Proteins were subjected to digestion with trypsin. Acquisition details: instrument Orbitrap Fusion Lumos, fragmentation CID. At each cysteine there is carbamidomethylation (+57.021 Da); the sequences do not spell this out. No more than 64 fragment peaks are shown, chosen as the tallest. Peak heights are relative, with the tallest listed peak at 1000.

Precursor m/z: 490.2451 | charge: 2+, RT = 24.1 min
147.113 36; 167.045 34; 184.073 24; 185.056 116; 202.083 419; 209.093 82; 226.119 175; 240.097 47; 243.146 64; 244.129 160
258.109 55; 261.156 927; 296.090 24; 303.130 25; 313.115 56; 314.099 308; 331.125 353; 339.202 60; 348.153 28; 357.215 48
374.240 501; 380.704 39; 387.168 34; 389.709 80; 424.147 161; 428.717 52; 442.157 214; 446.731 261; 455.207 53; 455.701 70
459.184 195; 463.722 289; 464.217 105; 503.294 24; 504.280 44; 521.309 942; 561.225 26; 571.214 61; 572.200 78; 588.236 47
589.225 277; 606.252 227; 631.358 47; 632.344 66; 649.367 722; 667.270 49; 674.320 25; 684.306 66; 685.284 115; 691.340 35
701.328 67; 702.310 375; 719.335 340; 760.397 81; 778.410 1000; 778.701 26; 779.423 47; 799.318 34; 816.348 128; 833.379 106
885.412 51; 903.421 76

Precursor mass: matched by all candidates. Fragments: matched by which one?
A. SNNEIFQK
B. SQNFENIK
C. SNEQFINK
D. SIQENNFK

C (SNEQFINK). Matches (b and y ions) = 6 for A, 5 for B, 14 for C and 3 for D.

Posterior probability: 99%
Matched peaks: y6 at 778.410; y4 at 521.309; y2 at 261.156; y5 at 649.367; y3 at 374.240; b2 at 202.083; b6-NH3 at 702.310; b3 at 331.125; b6 at 719.335; b3-NH3 at 314.099; b5-NH3 at 589.225; y7^2 at 446.731; b5 at 606.252; b4-NH3 at 442.157; b4 at 459.184; y2-NH3 at 244.129; b7-NH3 at 816.348; b2-NH3 at 185.056; b7 at 833.379; y6-H2O at 760.397; y6^2 at 389.709; b6-H2O at 701.328; y5-NH3 at 632.344; y2-H2O at 243.146; b3-H2O at 313.115; EQ internal at 258.109; y3-NH3 at 357.215; EQ-H2O internal at 240.097; b5-H2O at 588.236; y4-NH3 at 504.280; y6-H2O^2 at 380.704; y1 at 147.113; a6 at 691.340; a3 at 303.130; b2-H2O at 184.073